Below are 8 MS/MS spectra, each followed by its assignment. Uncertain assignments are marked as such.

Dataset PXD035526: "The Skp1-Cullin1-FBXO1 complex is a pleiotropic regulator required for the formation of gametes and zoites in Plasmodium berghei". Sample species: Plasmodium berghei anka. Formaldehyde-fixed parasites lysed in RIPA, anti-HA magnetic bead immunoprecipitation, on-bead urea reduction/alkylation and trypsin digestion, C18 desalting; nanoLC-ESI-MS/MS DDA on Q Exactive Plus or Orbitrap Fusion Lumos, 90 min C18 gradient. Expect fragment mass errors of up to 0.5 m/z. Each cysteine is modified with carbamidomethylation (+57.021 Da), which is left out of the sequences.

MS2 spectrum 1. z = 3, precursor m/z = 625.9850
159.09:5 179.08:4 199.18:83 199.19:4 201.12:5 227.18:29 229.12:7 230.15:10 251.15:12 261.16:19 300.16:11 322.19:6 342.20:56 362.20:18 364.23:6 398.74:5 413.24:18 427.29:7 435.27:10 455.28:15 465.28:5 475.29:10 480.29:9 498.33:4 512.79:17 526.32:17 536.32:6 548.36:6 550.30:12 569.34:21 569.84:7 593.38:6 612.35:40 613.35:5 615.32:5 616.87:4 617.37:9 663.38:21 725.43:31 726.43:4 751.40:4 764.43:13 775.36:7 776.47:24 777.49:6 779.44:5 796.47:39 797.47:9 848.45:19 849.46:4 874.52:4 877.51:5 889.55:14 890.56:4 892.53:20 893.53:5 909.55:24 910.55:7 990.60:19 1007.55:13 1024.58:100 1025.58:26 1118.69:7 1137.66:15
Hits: unidentified

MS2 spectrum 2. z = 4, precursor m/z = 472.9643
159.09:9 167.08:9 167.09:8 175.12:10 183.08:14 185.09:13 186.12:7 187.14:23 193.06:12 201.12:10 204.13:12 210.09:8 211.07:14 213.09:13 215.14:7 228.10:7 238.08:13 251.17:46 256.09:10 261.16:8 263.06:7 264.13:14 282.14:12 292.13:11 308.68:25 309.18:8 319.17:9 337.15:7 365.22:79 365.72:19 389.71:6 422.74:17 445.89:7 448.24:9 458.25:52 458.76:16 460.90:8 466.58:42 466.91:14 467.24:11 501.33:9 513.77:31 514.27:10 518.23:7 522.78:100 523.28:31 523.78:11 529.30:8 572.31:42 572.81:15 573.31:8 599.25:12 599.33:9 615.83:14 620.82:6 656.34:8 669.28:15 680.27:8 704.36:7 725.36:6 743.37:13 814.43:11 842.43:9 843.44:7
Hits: {"ENKEN[Deamidated]NSEVY[Phospho]NIINK": "90%"}
Residues the ladder does not order: E1-E4, S7-V9, Y10-I13, N14-K15
Assigned peaks:
- y2 +NK, 261.16
- y6^2, 422.74
- b4, 501.33
- b4^2, 251.17
- b5^2 +N[Deamidated], 308.68
- b6^2 +N, 365.72
- b9^2 +SEV, 523.28
- b5-NH3, 599.25

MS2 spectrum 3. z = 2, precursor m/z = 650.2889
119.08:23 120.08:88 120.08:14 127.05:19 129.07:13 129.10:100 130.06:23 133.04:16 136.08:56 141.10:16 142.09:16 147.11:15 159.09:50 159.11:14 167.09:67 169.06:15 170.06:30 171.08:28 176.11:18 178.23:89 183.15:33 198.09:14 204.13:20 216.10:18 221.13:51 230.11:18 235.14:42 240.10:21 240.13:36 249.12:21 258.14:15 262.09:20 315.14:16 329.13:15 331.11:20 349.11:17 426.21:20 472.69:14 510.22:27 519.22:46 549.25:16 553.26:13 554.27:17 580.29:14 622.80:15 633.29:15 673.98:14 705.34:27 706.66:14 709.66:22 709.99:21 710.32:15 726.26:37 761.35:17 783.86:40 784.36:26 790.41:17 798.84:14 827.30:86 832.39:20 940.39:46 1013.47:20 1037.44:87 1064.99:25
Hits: not identified

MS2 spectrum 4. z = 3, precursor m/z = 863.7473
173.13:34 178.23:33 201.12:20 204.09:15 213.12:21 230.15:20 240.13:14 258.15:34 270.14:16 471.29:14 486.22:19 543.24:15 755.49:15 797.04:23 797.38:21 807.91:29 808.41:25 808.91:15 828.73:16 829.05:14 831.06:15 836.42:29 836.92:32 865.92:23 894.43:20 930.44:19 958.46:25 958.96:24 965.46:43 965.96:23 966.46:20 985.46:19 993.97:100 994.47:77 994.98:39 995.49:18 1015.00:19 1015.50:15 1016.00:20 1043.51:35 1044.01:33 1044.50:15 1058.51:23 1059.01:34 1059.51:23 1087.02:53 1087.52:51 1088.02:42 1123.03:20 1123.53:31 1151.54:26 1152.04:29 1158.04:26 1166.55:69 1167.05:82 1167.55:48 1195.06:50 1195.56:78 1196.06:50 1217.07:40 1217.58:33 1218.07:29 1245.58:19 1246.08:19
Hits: no reliable match

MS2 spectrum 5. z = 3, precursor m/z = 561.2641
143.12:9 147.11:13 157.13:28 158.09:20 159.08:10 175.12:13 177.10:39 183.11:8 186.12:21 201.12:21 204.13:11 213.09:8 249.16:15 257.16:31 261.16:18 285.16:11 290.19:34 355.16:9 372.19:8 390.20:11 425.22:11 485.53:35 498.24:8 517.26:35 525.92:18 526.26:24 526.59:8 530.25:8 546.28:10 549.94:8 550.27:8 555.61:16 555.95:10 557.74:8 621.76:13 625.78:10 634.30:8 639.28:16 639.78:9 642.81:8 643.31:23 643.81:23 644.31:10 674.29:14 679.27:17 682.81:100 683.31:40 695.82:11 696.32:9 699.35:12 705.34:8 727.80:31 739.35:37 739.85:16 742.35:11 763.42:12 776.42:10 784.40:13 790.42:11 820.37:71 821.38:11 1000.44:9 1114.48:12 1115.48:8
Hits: {"INGSIHWAGS[Phospho]IFN[Deamidated]GK": "95%"}
Residues the ladder does not order: I1-N2, I5-S10, I11-F12
Assigned peaks:
- y1 +K, 147.11
- y2 +G, 204.13
- y5^2 +IFN[Deamidated], 290.19
- y12^2, 699.35
- y13^2 +G, 727.80
- b3 +ING, 285.16
- b4 +S, 372.19
- b12^2, 682.81
- b13^2 +N[Deamidated], 739.85
- y2-H2O, 186.12
- y7-H3PO4, 705.34
- y10-H3PO4^2, 550.27
- b4-NH3, 355.16
- b7-H2O, 790.42
- a3, 257.16
- y13^3 or b5, 485.53
- precursor-H2O^3, 555.61

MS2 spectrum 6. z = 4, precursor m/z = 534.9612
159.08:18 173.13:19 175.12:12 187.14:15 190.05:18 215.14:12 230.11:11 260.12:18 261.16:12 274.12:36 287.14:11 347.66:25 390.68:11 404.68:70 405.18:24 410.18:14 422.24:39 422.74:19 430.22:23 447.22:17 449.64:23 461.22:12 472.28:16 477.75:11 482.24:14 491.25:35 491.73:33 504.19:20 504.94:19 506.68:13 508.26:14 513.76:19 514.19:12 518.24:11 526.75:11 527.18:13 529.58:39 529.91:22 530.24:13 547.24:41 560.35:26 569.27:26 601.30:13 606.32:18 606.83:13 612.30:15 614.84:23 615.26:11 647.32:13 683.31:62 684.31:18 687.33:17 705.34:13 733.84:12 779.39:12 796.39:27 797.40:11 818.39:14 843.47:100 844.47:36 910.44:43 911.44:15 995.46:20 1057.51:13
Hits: {"S[Phospho]EIHYPCY[Phospho]RIY[Phospho]PGNK": "65%", "S[Phospho]EIHY[Phospho]PCY[Phospho]RIYPGNK": "20%", "S[Phospho]EIHY[Phospho]PCYRIY[Phospho]PGNK": "5%"}
The peaks do not settle the modification site.
Assigned peaks (top candidate):
- b3 +S[Phospho]EI, 410.18
- b4 +H, 547.24
- b4^2, 274.12
- b12^2, 910.44
- b5-H3PO4, 612.30

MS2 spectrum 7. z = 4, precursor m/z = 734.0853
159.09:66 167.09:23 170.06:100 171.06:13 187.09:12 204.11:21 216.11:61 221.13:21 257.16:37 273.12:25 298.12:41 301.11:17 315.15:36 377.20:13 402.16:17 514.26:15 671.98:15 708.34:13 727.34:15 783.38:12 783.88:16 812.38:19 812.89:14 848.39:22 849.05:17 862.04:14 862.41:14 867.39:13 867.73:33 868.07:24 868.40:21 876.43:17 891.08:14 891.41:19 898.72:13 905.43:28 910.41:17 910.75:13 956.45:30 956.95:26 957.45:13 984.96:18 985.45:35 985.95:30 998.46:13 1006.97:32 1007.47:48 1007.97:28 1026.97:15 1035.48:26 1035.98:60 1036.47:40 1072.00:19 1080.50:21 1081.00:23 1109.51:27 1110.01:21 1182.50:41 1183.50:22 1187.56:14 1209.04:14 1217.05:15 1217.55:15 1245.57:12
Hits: no peptide assigned

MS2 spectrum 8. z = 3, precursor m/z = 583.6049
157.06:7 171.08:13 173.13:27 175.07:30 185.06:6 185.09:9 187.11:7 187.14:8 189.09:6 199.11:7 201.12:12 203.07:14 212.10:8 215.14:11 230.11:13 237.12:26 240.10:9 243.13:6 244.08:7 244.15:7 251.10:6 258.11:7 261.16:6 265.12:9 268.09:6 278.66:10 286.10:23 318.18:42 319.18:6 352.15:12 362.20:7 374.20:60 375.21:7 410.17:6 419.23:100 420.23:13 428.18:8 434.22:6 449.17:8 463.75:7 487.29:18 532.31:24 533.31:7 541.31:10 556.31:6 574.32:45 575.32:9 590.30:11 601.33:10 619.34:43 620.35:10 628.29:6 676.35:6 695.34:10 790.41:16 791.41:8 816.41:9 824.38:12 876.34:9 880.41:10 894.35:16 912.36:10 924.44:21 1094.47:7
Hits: {"KN[Deamidated]ENSLVS[Phospho]QGLT[Phospho]GIK": "50%", "KNEN[Deamidated]SLVS[Phospho]QGLT[Phospho]GIK": "20%", "KN[Deamidated]ENS[Phospho]LVSQGLT[Phospho]GIK": "15%", "KN[Deamidated]ENS[Phospho]LVS[Phospho]QGLTGIK": "10%"}
The peaks do not settle the modification site.
Assigned peaks (top candidate):
- b2 +KN[Deamidated], 244.15
- b3^2 +E, 187.14
- b4 +N, 487.29
- b5 +S, 574.32
- b9^2, 541.31
- y2-NH3, 243.13
- b5-H2O, 556.31
- b8-H3PO4^2, 428.18
- b5+i, 575.32